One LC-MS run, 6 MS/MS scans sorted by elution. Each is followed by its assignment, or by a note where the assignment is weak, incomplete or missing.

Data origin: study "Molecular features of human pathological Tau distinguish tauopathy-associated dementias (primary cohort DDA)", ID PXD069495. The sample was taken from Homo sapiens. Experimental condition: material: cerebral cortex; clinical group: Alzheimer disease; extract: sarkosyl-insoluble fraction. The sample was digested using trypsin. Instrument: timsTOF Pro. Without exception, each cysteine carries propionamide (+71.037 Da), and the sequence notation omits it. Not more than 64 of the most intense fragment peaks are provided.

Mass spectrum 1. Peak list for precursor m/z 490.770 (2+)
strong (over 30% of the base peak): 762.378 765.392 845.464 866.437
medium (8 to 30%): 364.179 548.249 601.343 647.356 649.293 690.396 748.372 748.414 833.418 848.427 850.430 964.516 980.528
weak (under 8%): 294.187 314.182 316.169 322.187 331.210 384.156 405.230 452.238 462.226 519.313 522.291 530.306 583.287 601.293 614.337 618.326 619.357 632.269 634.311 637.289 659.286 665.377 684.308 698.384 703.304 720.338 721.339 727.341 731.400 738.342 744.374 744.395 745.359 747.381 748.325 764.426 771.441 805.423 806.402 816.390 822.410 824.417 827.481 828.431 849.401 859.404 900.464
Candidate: none found

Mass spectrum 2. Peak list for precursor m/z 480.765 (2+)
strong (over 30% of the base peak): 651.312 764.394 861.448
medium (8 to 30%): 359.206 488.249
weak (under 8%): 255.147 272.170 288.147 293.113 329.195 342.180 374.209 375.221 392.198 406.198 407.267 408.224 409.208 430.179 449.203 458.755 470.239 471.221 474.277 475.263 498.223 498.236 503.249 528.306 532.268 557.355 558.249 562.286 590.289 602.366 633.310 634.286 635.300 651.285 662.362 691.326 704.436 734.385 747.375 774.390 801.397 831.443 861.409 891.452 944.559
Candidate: unknown

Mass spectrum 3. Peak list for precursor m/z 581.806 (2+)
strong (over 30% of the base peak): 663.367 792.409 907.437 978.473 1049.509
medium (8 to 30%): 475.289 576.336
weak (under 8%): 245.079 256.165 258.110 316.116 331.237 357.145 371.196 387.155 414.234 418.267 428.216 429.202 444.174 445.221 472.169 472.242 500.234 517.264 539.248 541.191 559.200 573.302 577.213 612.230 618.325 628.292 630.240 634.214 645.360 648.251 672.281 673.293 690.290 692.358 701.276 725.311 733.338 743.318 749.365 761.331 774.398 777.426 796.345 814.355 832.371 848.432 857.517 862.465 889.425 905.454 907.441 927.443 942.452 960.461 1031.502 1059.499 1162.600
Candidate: no peptide assigned

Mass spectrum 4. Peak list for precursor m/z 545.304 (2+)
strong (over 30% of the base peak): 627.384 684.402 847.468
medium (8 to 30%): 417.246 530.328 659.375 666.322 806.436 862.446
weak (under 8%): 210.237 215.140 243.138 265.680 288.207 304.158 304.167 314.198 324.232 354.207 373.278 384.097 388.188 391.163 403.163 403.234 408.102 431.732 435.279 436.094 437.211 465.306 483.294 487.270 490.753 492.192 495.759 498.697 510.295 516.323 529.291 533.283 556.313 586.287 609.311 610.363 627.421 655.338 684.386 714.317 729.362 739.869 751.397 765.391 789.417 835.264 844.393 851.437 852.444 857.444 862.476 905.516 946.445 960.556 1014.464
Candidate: EIYGPILER, 0.98
Elemental formula: C50H80N12O15
Calculated monoisotopic mass: 1088.5866 Da
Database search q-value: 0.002
Order not shown by the fragments: E8-R9
Peak identities: 304.158 = y(2); 417.246 = y(3); 530.328 = y(4); 627.384 = y(5); 314.198 = y(5)++; 684.402 = y(6); 847.468 = y(7); 960.556 = y(8); 243.138 = b(2); 610.363 = y(5)-NH3; 388.188 = b(3)-H2O; 655.338 = b(6)-H2O; 215.140 = a(2)

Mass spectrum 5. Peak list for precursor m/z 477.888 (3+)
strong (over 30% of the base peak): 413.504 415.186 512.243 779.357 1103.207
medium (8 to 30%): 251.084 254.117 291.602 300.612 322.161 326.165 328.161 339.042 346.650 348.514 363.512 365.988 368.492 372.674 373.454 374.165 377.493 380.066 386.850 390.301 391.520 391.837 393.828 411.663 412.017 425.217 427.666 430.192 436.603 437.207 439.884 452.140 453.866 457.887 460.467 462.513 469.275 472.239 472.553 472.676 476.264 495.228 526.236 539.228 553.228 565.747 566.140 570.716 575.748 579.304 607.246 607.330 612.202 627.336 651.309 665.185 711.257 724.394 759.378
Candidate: unknown

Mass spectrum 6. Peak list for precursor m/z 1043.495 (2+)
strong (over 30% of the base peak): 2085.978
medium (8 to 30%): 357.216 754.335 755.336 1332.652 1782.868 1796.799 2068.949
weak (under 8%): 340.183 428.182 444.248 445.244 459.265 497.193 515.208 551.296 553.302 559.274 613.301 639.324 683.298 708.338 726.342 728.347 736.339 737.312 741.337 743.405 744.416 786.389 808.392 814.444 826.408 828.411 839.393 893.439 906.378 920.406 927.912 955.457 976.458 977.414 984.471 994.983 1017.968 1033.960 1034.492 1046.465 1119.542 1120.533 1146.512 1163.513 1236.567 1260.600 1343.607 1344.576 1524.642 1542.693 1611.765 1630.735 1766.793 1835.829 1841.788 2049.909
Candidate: unknown